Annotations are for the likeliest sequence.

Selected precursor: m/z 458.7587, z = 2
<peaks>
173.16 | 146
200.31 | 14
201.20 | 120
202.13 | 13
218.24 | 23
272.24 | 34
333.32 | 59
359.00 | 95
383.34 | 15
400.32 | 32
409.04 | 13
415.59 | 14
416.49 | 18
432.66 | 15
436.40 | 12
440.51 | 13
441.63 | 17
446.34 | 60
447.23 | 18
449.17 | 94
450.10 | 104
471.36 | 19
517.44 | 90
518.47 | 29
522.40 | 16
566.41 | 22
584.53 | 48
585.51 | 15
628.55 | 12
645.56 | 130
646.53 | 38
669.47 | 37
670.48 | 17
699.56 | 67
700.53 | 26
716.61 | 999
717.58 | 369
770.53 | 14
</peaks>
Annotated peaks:
a2 173.16
b2 201.20
y2 218.24
b3 272.24
y3 333.32
y7^2 359.00
b4 400.32
y4 446.34
y4 isotope 447.23
parent-H2O^2 450.10
b5 471.36
y5 517.44
y5 isotope 518.47
b6-H2O 566.41
b6 584.53
b6 isotope 585.51
y6 645.56
y6 isotope 646.53
y7 716.61
y7 isotope 717.58
b8 770.53
Likeliest peptide: SIAQALDAK (confidence 99%)
PTMs: none
Formula: C39H69N11O14
Observed mass: 915.503 Da
Stretches of unproven order: S1-I2

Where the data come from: The specimen is from Selaginella moellendorffii. Experimental condition: run type: fraction series; material: green tissue; extract: native protein extract, size exclusion chromatography; fraction: SEC fraction 23. For digestion, trypsin was used. These spectra were measured on Orbitrap Fusion Lumos. Low-resolution MS/MS; allow 0.5 m/z on fragment masses.